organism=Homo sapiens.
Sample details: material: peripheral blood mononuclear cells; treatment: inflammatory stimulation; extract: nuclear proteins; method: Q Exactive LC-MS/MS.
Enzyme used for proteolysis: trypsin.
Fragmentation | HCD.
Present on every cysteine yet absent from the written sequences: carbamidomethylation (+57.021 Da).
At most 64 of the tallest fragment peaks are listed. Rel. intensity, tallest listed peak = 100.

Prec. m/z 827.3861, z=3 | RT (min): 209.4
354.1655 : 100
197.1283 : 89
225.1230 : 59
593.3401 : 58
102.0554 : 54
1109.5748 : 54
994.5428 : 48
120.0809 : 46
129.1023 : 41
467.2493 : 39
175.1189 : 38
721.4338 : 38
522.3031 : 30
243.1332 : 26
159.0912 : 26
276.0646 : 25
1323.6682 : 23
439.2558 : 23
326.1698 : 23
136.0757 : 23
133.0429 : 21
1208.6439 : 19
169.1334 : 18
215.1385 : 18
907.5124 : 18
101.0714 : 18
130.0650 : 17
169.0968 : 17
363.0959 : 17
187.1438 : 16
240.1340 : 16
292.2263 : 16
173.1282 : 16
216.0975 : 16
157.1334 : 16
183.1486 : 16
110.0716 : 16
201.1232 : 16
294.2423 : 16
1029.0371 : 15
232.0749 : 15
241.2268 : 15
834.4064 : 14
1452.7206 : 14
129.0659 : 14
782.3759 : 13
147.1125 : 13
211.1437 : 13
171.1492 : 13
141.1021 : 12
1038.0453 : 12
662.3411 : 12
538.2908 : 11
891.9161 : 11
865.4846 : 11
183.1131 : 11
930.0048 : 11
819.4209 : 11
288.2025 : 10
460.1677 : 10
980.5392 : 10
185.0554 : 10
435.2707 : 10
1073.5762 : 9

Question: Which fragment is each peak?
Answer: 101.0714 [immonium Q], 102.0554 [immonium E], 120.0809 [immonium F], 133.0429 [immonium C(cam)], 159.0912 [immonium W], 175.1189 [y1], 197.1283 [a2], 215.1385 [internal IE-CO], 216.0975 [internal SQ], 225.1230 [b2], 232.0749 [internal AC], 243.1332 [internal IE], 276.0646 [internal CD], 288.2025 [y2], 326.1698 [a3], 354.1655 [b3], 363.0959 [internal CDS], 435.2707 [y3], 439.2558 [a4], 460.1677 [internal DSQE], 467.2493 [b4], 522.3031 [y4], 538.2908 [b5], 593.3401 [y5], 662.3411 [y11++], 721.4338 [y6], 782.3759 [y13-NH3++], 834.4064 [y14++], 891.9161 [y15++], 907.5124 [y7], 994.5428 [y8], 1109.5748 [y9], 1208.6439 [y10], 1323.6682 [y11], 1452.7206 [y12]

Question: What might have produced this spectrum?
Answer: (-17.03)-QIELACDSQEDVDSWKASFLR - 99%

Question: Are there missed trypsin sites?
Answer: 1: after K16.

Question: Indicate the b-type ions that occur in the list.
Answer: b2, b3, b4 and b5.

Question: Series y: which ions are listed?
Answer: y1, y2, y3, y4, y5, y6, y7, y8, y9, y10, y11, y12, y14 and y15.